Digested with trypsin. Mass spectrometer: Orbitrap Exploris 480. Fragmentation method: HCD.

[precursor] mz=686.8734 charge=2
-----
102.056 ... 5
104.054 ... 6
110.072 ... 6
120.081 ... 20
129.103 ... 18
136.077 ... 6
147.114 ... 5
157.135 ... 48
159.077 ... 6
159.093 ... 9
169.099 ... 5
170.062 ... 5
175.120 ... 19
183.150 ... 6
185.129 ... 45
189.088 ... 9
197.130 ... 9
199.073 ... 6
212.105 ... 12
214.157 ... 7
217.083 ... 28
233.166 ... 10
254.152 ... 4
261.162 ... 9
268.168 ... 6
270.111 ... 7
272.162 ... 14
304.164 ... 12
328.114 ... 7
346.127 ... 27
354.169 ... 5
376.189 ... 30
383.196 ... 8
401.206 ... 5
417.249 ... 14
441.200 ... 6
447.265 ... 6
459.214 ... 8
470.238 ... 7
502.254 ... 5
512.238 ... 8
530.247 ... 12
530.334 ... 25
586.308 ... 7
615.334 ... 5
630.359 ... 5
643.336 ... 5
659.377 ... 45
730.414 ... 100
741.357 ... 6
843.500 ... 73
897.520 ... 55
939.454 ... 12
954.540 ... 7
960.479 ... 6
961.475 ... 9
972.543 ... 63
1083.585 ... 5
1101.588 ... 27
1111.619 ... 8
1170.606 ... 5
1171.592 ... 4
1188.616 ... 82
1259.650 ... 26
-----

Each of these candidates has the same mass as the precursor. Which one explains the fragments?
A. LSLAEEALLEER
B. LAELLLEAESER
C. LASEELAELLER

Candidate C.

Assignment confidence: 0.99
Identified fragments: 175.120 y1 | 304.164 y2 | 417.249 y3 | 530.334 y4 | 659.377 y5 | 730.414 y6 | 843.500 y7 | 972.543 y8 | 1101.588 y9 | 1188.616 y10 | 1259.650 y11 | 185.129 b2 | 272.162 b3 | 401.206 b4 | 530.247 b5 | 643.336 b6 | 954.540 y8-H2O | 1083.585 y9-H2O | 1170.606 y10-H2O | 1171.592 y10-NH3 | 254.152 b3-H2O | 383.196 b4-H2O | 512.238 b5-H2O | 157.135 a2 | 502.254 a5 | 615.334 a6 | 159.077 int. AS | 189.088 int. SE-CO | 199.073 int. SE-H2O | 217.083 int. SE | 328.114 int. SEE-H2O | 346.127 int. SEE | 459.214 int. SEEL | 102.056 Imm-E
Apparently also in the isolation window: FLDVPAVAELAAR (2+), giving 261.162 b2 | 376.189 b3 | 630.359 y6 | 897.520 y9 | 1111.619 y11